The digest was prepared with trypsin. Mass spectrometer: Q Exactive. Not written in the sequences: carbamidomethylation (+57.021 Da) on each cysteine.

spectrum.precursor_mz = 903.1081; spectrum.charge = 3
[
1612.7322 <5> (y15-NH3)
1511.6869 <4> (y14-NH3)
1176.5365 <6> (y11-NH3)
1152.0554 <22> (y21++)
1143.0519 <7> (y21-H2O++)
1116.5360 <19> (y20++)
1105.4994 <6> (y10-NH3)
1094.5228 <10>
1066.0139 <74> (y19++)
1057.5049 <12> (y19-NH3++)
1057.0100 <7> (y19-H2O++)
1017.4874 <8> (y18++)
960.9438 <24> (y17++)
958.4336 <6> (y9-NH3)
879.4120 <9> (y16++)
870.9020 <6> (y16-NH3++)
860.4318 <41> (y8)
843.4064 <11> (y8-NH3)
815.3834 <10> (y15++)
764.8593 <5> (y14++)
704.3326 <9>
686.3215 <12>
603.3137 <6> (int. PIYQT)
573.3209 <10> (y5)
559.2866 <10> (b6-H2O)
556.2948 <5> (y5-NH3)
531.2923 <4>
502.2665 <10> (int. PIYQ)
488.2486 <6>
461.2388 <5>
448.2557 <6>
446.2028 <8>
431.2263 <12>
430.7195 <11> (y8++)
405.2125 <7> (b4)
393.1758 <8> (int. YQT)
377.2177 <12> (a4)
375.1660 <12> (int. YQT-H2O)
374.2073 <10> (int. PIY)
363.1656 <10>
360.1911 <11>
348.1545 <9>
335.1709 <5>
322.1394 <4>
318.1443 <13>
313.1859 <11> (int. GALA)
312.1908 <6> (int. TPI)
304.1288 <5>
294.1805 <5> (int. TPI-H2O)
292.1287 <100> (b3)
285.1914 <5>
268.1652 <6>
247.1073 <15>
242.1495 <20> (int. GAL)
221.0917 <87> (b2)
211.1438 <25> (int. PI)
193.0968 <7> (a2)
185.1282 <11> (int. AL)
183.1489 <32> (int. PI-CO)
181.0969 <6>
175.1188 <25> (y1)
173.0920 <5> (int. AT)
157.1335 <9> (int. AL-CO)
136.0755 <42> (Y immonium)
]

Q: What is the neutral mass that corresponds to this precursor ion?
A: 2706.302 Da, where the mass equals 3 times (m/z − 1.00728).

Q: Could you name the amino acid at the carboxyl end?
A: The residue is arginine (R).

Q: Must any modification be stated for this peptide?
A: The answer is no.

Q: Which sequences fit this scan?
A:
1. YGALATPIYQTSTFAFDSAEQGGRR | very strong

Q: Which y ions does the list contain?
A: y1, y5, y8, y14, y15, y16, y17, y18, y19, y20 and y21.

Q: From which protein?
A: L-methionine gamma-lyase (megL, Q73KL7), residues 25 to 49.